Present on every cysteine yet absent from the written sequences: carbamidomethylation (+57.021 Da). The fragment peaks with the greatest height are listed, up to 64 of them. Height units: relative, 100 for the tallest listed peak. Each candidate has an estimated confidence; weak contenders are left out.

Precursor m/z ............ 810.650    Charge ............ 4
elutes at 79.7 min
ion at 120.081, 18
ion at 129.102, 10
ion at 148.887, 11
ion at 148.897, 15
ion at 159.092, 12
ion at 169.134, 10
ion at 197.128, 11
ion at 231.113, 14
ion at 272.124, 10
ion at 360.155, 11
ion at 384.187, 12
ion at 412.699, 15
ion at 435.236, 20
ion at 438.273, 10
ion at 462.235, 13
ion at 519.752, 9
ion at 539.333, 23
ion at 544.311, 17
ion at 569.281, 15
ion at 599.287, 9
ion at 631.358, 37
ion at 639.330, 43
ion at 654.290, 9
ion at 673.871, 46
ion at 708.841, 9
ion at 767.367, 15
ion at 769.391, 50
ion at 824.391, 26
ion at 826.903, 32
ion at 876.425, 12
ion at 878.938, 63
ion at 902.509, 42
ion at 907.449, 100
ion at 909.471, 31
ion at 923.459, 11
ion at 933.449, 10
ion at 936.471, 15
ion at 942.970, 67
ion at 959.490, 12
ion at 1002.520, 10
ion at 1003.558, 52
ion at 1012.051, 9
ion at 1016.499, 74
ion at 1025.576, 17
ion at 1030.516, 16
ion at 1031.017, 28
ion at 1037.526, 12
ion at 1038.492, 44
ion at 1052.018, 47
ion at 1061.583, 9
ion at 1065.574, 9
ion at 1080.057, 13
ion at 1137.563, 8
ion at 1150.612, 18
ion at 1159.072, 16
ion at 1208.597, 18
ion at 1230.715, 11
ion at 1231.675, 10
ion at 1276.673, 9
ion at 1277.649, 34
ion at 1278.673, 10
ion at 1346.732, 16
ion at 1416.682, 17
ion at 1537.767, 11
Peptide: HAAASDTLGVDVAFAGPSRPPEASLEFQENR
Assignment confidence: 90%
Molecular formula: C140H215N41O48; Theoretical neutral mass: 3238.5643 Da; Share of listed intensity explained: 44%; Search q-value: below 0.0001; Protein match: PhoD-like phosphatase metallophosphatase domain-containing protein (TGME49_252380, S8GTI2); Species: Toxoplasma gondii; Neutral mass: 3238.571 Da; Order not shown by the fragments: H1-T7, P17-R19, P20-R31
Peaks accounted for: {"y16++": 907.449, "y18++": 1016.499, "y17++": 942.970, "y15++": 878.938, "y19++": 1052.018, "b11": 1038.492, "b9": 824.391, "b13": 1208.597, "imm F": 120.081, "y12": 1416.682, "y21++": 1159.072, "b9++": 412.699, "b8": 767.367, "b12++": 569.281, "b10++": 462.235, "b8++": 384.187, "b10": 923.459, "int(GVD)": 272.124, "y12++": 708.841, "b7": 654.290, "b11++": 519.752, "b12": 1137.563}
Likely also present: SSVPVLQGSSFDGVIK [z=2] - y9 909.471, y10 1037.526, y11 1150.612, y13 1346.732

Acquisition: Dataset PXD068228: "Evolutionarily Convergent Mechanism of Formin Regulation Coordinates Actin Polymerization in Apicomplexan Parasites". Derived from Toxoplasma gondii ME49. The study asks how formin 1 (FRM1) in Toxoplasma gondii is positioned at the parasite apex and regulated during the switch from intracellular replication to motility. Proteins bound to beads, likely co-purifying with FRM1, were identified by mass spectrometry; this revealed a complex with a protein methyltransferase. Experimental condition: strain: ME49; extract: in-gel tryptic digest. enzyme=trypsin. The instrument was Orbitrap Eclipse.